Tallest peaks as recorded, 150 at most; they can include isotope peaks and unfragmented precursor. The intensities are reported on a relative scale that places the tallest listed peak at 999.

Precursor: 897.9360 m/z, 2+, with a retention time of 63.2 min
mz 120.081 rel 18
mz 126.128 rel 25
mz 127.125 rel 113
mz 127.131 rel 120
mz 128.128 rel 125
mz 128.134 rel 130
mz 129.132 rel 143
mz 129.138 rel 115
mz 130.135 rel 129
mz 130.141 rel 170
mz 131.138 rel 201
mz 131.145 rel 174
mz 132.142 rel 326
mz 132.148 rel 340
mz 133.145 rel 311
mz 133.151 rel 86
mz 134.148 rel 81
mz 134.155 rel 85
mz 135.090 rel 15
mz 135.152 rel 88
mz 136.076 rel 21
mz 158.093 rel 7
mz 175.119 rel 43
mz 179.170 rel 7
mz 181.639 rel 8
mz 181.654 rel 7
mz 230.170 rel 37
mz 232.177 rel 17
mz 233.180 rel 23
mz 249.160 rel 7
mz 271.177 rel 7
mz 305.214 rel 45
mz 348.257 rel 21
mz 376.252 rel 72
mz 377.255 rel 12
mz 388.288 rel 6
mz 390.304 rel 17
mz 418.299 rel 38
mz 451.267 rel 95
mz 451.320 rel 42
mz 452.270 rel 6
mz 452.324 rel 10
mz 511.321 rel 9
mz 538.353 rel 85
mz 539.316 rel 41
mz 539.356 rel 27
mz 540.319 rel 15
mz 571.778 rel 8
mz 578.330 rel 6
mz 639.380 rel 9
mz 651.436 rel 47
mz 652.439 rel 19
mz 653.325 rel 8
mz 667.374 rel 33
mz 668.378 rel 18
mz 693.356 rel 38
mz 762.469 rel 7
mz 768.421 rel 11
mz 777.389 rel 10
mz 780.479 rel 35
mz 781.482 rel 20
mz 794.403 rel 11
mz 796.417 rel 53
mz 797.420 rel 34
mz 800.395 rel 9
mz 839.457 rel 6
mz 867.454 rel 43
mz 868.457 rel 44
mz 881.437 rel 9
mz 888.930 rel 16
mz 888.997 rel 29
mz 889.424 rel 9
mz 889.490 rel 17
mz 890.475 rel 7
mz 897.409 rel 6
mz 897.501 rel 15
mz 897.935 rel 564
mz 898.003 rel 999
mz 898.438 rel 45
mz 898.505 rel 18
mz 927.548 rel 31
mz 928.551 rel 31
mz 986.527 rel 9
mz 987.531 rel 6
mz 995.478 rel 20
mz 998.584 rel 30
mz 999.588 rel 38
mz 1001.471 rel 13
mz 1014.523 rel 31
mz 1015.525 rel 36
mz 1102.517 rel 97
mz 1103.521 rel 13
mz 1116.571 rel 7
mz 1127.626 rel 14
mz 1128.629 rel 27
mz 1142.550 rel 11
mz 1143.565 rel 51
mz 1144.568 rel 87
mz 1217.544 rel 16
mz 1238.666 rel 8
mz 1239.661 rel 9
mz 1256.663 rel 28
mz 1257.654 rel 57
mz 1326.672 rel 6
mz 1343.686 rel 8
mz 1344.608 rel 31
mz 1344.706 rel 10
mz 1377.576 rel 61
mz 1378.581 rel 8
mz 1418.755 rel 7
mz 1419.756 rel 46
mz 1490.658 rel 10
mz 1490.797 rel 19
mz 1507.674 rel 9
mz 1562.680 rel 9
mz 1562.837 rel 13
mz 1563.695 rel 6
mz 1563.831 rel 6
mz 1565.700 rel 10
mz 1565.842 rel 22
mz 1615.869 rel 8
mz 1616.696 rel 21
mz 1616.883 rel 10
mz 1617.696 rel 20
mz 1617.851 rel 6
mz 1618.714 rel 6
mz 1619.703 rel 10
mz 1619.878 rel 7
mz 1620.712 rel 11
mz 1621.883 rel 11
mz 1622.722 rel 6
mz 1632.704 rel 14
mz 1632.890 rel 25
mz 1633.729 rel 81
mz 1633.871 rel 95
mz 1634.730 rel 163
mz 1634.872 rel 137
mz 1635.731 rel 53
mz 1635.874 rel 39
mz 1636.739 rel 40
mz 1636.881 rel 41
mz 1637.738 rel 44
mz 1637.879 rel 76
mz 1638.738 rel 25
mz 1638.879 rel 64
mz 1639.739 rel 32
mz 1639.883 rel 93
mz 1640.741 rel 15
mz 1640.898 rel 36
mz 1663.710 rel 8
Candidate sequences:
#1 (+304.21)-IC(+57.02)DTSNFSDYIR 99%
Molecular formula: C71[13C]7H120N18[15N]2O26S | Monoisotopic mass: 1793.8579 Da | Error: -0.2 ppm | Intensity explained: 52% | Cleavages seen: 10 of 11 | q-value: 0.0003 | Protein: Ubiquitin-like modifier-activating enzyme 1 (Uba1, Q02053) | Position in protein: 277-288 | Specificity: one end was not made by the enzyme
Marked peaks:
175.119  y1
451.267  y3
653.325  y5
800.395  y6
1001.471  y8
1102.517  y9
1217.544  y10
1377.576  y11
418.299  b1
578.330  b2
693.356  b3
794.403  b4
881.437  b5
995.478  b6
1142.550  b7
1344.608  b9
1507.674  b10
158.093  y1-NH3
271.177  y2-NH3
390.304  a1
888.930  parent-H2O 2+
897.935  parent 2+
120.081  imm. F
136.076  imm. Y
305.214  intact tag
126.128  reporter
127.125  reporter
127.131  reporter
128.128  reporter
128.134  reporter
129.132  reporter
129.138  reporter
130.135  reporter
130.141  reporter
131.138  reporter
131.145  reporter
132.142  reporter
132.148  reporter
133.145  reporter
133.151  reporter
134.148  reporter
134.155  reporter
135.152  reporter
452.270  y3 iso1
889.424  parent-H2O 2+ iso1
898.438  parent 2+ iso1
1103.521  y9 iso1
1378.581  y11 iso1

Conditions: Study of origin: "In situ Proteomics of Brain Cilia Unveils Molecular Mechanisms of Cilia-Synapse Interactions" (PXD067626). Source organism: Mus musculus. Recorded for this sample: extract: streptavidin-enriched biotinylated proteins; fraction: fraction 5. Protein digestion was performed with trypsin. Fragmentation by HCD.